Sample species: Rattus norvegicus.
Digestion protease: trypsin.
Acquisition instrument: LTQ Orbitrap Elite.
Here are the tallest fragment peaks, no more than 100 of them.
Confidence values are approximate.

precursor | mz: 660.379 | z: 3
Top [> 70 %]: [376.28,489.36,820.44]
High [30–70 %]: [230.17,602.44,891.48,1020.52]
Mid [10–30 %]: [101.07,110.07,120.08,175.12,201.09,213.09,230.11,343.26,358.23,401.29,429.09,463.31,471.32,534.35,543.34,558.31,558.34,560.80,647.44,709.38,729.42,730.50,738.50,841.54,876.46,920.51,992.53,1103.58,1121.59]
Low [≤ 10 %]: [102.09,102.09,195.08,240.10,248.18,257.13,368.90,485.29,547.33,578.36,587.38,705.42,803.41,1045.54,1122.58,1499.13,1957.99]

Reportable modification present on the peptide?
Yes, specifically a TMT 6/10/11-plex tag on the N-terminus and a TMT 6/10/11-plex tag on K13.

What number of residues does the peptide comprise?
Number of residues: 13.

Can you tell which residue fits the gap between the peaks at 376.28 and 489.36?
The spacing of 113.08 matches leucine or isoleucine (L/I), whose residue mass is 113.08.

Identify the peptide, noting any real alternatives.
(tmt)-IQSFDAETQQLLK(tmt), secure

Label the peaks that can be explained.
{"imm(Q)": 101.07, "imm(F)": 120.08, "AE internal": 201.09, "TQ internal": 230.11, "cleaved tag": 230.17, "QQ internal": 257.13, "b1+": 343.26, "y1+": 376.28, "b2+": 471.32, "y2+": 489.36, "b3+": 558.34, "y3+": 602.44, "b4+": 705.42, "y4+": 730.50, "b5-NH3+": 803.41, "b5+": 820.44, "y5-NH3+": 841.54, "b6+": 891.48, "b7+": 1020.52}

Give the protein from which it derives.
MIF4G domain-containing protein (Mif4gd, Q6AXU7), residues 11 to 23.

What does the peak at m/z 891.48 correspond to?
m/z 891.48 is due to b6+, that is, the first 6 residues (IQSFDA), charge 1+.

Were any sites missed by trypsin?
It has none.

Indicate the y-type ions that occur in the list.
y1, y2, y3 and y4.